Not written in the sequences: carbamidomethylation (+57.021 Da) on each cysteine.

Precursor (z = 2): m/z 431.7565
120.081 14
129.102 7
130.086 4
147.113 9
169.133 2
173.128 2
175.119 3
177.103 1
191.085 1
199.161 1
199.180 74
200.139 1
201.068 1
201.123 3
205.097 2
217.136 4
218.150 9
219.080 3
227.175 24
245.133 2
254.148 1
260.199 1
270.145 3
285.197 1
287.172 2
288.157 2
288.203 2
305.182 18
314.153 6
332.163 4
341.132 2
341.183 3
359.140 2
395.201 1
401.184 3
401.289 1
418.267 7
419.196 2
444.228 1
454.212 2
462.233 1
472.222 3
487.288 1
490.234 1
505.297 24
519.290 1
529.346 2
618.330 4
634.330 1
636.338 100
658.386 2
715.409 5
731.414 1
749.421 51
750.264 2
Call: ILMSLSAK
Probability: 99%
Modified residues: none
Molecular formula: C38H71N9O11S
Share of listed intensity explained: 85%
Precursor neutral mass: 861.498 Da
Order taken from the database: none
Peak assignments: {"147.113": "y1", "218.150": "y2", "305.182": "y3", "418.267": "y4", "505.297": "y5", "636.338": "y6", "749.421": "y7", "227.175": "b2", "129.102": "y1-H2O", "130.086": "y1-NH3", "200.139": "y2-H2O", "201.123": "y2-NH3", "287.172": "y3-H2O", "288.157": "y3-NH3", "487.288": "y5-H2O", "618.330": "y6-H2O", "731.414": "y7-H2O", "199.180": "a2", "191.085": "internal MS-CO", "201.068": "internal MS-H2O", "217.136": "internal LM-CO", "219.080": "internal MS", "245.133": "internal LM", "314.153": "internal LMS-H2O", "332.163": "internal LMS", "419.196": "internal MSLS"}

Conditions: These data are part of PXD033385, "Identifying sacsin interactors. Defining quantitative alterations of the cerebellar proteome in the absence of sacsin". The study covers Homo sapiens and Mus musculus. Conditions of this sample: strain: C57BL/6; material: cerebellum; genotype: Sacs knockout; extract: whole tissue lysate (8 M urea); method: Orbitrap Exploris 480. The proteins had been digested by trypsin. Fragmentation was carried out by HCD.